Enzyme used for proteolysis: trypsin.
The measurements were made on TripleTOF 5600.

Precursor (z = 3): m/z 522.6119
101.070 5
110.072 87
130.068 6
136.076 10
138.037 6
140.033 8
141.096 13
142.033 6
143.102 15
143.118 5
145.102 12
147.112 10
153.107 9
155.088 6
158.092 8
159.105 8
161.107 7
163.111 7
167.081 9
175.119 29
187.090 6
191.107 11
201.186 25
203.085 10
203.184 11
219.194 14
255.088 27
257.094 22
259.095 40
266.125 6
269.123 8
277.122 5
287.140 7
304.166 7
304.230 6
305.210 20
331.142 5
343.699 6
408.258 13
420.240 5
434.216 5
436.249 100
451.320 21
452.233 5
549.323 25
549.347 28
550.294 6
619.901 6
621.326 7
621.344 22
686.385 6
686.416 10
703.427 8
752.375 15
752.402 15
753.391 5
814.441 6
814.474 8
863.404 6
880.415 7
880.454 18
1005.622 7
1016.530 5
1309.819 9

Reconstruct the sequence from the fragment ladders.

With a charge of 3+, the precursor at m/z 522.6119 amounts to 1564.814 Da as a neutral molecule.

y series (read from the C-terminus; start 19.018, water plus a proton):
y1 175.119: +156.101 = R
y2 304.166: +129.047 = E
y4 550.294: +246.128 = possibly F + V (order not shown)
y5 621.344: +71.050 = A
y6 752.375: +131.031 = M
MH+ - last y ion: 813.45 = a gap that this step does not resolve

Beginning at a proton (1.007), read the b ions from the N-terminus:
b1 436.249: +435.242 = M with the terminal +304.21
b2 549.347: +113.098 = L/I
b(n) 1016.530: +467.183 = a gap that this step does not resolve

Between the cleavages of b 549.347 and y 752.375, by the precursor mass: 265.11 = possibly H + Q (order not shown)

Combined: [iTRAQ8plex]-ML<gap 265.11>MA<gap 246.128>ER. These steps give only the mass of each gap. Mass does not tell L from I, so L stands for either.

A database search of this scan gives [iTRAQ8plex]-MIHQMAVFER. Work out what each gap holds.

- HQ: calculated 265.117, observed 265.11
- VF: calculated 246.137, observed 246.128
Peptide mass: 1564.816 Da (calculated).

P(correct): 99%
Explained peaks: {"y1": 175.119, "y2": 304.166, "y4": 550.294, "y5": 621.344, "y6": 752.375, "b1": 436.249, "b2": 549.347, "b3": 686.385, "b3^2+": 343.699, "b4": 814.441, "b6": 1016.530, "y1-17": 158.092, "y2-17": 287.140, "y7-17": 863.404, "a1": 408.258, "internal-MA": 203.085, "internal-HQ": 266.125, "internal-QMA": 331.142, "immonium Q": 101.070, "immonium H": 110.072, "whole tag": 305.210}